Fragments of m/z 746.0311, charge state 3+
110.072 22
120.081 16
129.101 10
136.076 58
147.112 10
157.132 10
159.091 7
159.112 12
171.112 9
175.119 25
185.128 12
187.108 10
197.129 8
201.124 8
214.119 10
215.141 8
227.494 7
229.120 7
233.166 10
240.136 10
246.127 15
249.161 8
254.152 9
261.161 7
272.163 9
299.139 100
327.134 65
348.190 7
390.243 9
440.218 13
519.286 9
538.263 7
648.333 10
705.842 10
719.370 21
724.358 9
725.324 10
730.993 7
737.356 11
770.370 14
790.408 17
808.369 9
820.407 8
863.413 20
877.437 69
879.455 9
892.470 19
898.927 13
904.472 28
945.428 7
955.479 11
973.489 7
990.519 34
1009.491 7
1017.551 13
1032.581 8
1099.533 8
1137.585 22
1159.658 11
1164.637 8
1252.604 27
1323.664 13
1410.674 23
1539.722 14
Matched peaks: imm. F (120.081), y1-H2O (129.101), imm. Y (136.076), y1 (147.112), LA-CO internal (157.132), SV-CO internal (159.112), LA internal (185.128), SV internal (187.108), IS internal (201.124), FI-CO internal (233.166), FI internal (261.161), a2 (299.139), b2 (327.134), YLA internal (348.190), y3 (390.243), b3 (440.218), y4 (519.286), y5 (648.333), y13++ (705.842), y6 (719.370), y14++ (770.370), y7 (790.408), y16++ (863.413), y8 (877.437), y17++ (898.927), y18++ (955.479), y9-NH3 (973.489), y9 (990.519), y10 (1137.585), y11 (1252.604), y12 (1323.664), y13 (1410.674), y14 (1539.722)
Likeliest peptide: YYLASVESADFISAAEESRK, firm
Modified residues: none | Explained intensity: 68% | Taxon: Bos taurus

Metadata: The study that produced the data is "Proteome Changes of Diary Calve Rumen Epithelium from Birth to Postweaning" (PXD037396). Sample origin: Bos taurus. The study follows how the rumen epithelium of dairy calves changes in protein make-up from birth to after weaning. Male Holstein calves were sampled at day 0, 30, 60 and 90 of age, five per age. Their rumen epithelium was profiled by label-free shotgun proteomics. The sample: strain: Holstein; material: rumen epithelium. enzyme=trypsin. How were the spectra acquired? On Q Exactive HF, using HCD.